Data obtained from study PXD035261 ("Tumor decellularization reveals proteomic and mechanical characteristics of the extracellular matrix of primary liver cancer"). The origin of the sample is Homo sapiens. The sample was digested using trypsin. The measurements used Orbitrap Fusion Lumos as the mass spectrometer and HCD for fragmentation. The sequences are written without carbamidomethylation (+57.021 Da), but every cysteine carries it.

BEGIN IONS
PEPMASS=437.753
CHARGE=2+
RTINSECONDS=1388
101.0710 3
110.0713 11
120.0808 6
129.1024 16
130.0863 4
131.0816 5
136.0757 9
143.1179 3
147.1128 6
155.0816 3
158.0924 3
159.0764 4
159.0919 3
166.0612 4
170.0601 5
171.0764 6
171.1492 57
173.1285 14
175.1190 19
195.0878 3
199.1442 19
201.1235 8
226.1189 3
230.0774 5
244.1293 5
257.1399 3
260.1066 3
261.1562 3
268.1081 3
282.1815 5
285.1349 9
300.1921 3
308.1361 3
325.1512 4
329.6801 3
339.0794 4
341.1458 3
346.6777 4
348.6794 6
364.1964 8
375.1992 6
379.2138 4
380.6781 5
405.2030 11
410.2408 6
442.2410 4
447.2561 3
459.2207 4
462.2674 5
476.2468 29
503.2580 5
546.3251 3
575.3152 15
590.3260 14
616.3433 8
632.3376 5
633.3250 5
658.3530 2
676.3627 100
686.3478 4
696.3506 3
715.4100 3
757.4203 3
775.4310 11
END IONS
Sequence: VVTVTAER
Confidence in the match: firm
Alternatives: nothing close
Molecular formula: C37H67N11O13
Monoisotopic mass: 873.4920 Da
Share of listed intensity explained: 56%
Bond coverage: 6 of 7
From protein: Tenascin-X (TNXB, P22105)
Position in protein: 905-912
Species: Homo sapiens
Observed mass: 873.491 Da
Order not fixed by the main ion series: A6-E7
Assigned peaks: 175.12 y1; 375.20 y3; 476.25 y4; 575.32 y5; 676.36 y6; 775.43 y7; 199.14 b2; 300.19 b3; 158.09 y1-NH3; 459.22 y4-NH3; 658.35 y6-H2O; 329.68 y6-H2O++; 757.42 y7-H2O; 379.21 y7-H2O++; 282.18 b3-H2O; 171.15 a2; 173.13 internal-VT-CO; 201.12 internal-VT